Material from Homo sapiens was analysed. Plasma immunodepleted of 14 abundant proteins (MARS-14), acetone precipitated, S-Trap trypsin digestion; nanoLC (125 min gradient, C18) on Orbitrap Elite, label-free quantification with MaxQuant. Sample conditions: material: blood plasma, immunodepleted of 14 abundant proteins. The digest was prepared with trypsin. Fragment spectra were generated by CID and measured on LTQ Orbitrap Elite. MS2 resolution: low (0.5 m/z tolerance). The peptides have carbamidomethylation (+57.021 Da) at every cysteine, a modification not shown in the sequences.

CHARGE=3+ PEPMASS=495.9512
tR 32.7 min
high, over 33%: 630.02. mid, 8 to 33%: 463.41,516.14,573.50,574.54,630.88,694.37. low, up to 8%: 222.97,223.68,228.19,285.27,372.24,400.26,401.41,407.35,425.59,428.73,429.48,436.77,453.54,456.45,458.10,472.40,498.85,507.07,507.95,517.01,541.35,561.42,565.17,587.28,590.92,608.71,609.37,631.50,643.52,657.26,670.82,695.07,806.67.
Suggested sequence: VQDLSSQVQRVVK
Confidence: likely, 65%
Also possible: VKIDQTVEELRR - unlikely, 15%
Fragment matches (top candidate): 428.73 = y7++, 472.40 = y8++, 516.14 = y9++, 630.02 = y11++, 694.37 = y12++, 463.41 = y8-H2O++ or y12+++